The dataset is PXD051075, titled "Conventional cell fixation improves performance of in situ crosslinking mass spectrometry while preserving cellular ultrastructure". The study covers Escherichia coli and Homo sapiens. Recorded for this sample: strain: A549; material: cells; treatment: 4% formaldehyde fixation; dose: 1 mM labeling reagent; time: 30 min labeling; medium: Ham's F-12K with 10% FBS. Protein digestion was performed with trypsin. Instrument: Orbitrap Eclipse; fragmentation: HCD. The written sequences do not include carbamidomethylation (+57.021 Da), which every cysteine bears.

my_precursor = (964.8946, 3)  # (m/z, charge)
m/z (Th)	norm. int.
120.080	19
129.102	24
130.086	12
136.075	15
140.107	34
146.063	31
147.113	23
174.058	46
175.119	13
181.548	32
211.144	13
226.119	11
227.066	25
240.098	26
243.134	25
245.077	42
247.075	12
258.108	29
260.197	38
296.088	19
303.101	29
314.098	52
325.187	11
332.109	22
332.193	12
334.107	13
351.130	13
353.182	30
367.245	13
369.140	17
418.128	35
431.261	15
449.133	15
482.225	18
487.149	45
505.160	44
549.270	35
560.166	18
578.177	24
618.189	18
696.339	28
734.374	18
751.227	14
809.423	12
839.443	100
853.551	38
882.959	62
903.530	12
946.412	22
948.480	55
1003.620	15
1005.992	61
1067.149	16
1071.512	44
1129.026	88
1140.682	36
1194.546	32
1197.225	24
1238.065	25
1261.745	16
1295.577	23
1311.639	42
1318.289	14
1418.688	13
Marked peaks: 147.11 y1, 332.19 y3, 431.26 y4, 853.55 y8, 1067.15 y18^2+, 1140.68 y19^2+, 1197.23 y20^2+, 1261.75 y21^2+, 1318.29 y22^2+, 258.11 b2, 129.10 y1-H2O, 130.09 y1-NH3, 240.10 b2-H2O, 353.18 b3-H2O, 482.23 b4-H2O, 120.08 F immonium
Assignment: EQLELFQNIRPLFINK(prop)PLIVVANK [25%]
Measured neutral mass: 2891.662 Da